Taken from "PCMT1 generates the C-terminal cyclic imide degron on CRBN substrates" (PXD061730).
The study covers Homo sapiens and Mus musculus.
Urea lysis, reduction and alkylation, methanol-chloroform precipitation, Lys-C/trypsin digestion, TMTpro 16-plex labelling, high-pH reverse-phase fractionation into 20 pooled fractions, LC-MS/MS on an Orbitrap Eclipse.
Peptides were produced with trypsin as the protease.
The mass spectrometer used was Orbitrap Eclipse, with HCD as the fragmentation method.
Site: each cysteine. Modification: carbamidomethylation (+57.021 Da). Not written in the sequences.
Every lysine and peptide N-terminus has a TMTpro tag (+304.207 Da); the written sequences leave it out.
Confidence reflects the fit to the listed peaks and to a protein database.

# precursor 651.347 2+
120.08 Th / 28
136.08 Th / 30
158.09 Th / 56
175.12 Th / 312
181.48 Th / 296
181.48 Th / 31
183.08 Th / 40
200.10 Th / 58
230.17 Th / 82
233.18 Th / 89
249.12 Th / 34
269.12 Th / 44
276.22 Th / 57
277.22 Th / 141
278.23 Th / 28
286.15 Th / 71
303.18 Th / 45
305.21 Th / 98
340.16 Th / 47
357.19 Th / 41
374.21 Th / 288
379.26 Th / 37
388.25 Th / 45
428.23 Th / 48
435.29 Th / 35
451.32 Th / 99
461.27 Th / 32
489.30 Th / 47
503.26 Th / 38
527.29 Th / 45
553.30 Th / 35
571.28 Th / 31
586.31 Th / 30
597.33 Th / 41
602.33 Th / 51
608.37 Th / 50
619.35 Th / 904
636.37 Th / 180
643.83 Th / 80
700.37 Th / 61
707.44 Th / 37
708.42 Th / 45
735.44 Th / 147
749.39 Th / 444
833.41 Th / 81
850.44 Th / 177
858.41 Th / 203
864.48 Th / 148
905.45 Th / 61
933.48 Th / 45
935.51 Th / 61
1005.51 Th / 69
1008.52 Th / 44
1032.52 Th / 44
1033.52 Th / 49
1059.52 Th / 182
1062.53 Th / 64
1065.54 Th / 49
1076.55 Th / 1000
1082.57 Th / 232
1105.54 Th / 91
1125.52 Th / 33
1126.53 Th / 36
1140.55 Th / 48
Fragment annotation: y1 at 175.12; y2 at 303.18; y3 at 374.21; y4 at 503.26; y5 at 602.33; y6 at 749.39; y7 at 850.44; b2 at 553.30; b3 at 700.37; y1-NH3 at 158.09; y2-NH3 at 286.15; y3-NH3 at 357.19; y7-NH3 at 833.41; b2-CH4SO at 489.30; b3-CH4SO at 636.37; b4-CH4SO at 735.44; b5-CH4SO at 864.48; b6-CH4SO at 935.51; p-CH4SO^2+ at 619.35; F immonium at 120.08; intact tag at 305.21
Proposed peptide: M[Oxidation]TFVEAQR
How sure: 99%
Mods: oxidation on M1; Formula: C50[13C]7H93N13[15N]2O17S; Share of listed intensity explained: 46%; Bond coverage: 7 of 7; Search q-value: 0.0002; Organism: Mus musculus; Residues the ladder does not order: none